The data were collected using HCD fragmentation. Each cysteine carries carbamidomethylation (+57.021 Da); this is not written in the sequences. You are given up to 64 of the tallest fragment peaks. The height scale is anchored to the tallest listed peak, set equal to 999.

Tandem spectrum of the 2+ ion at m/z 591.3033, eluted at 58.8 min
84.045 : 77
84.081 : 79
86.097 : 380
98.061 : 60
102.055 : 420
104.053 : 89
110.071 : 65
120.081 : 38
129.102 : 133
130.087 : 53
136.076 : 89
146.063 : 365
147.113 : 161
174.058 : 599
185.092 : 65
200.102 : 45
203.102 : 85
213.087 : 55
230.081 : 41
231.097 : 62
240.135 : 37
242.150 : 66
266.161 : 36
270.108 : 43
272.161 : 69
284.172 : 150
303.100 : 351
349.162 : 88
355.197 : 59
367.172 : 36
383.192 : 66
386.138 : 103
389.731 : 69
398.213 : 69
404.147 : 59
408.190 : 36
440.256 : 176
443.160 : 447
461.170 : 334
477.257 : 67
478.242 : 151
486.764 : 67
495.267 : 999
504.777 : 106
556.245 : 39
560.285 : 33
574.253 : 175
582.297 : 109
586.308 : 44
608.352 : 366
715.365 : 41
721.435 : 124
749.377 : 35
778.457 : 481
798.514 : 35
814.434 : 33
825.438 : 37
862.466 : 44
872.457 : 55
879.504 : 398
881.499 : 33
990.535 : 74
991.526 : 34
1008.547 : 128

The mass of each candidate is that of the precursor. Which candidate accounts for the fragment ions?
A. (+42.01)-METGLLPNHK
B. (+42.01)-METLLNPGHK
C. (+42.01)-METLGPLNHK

Candidate A. Counting the matched b and y ions gives 17 for A, 11 for B and 14 for C.

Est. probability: 99%
Ions assigned: 495.267 y(4), 174.058 b(1), 778.457 y(7), 443.160 b(4)-H2O, 102.055 imm E, 879.504 y(8), 86.097 imm L/I, 608.352 y(5), 146.063 a(1), 303.100 b(2), 461.170 b(4), 440.256 y(8)²⁺, 574.253 b(5), 147.113 y(1), 478.242 y(4)-NH3, 284.172 y(2), 129.102 y(1)-H2O, 1008.547 y(9), 721.435 y(6), 582.297 parent-H2O²⁺, 504.777 y(9)²⁺, 386.138 b(3)-H2O, 104.053 imm M, 349.162 PNH internal, 203.102 ET-CO internal, 84.081 imm K-NH3, 84.045 imm E-H2O, 990.535 y(9)-H2O, 398.213 y(3), 389.731 y(7)²⁺, 272.161 TGL internal, 477.257 y(4)-H2O, 110.071 imm H, 231.097 ET internal, 404.147 b(3), 213.087 ET-H2O internal, 130.087 y(1)-NH3, 556.245 b(5)-H2O, 266.161 y(2)-H2O, 991.526 y(9)-NH3